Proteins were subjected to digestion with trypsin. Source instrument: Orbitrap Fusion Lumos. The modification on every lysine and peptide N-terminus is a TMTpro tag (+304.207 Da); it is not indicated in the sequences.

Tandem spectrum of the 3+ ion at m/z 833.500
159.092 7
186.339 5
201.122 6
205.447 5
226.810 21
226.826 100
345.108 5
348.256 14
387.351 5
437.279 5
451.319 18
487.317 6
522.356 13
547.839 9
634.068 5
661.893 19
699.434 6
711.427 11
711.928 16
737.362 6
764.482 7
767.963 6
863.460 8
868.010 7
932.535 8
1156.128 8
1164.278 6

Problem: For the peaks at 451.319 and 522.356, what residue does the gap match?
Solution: Delta = 71.037; match: alanine (A) (residue mass 71.037).

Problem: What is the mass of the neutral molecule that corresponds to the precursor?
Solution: Applying (m/z − 1.00728) × 3 yields 2497.478 Da.

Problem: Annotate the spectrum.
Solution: y1 451.319, y2 522.356, b4^2+ 547.839, b6^2+ 661.893, b7^2+ 711.427, b7^2+ 13C 711.928, y4 764.482, b8^2+ 767.963, b10^2+ 868.010, b11^2+ 932.535

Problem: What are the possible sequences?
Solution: KELDVEVIEAELAK
Match probability: 99%
Competing matches: none found

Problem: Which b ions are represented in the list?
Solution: b4, b6, b7, b8, b10 and b11.

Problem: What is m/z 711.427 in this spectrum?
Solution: m/z 711.427 is b7^2+: the first 7 residues (KELDVEV), charge 2+.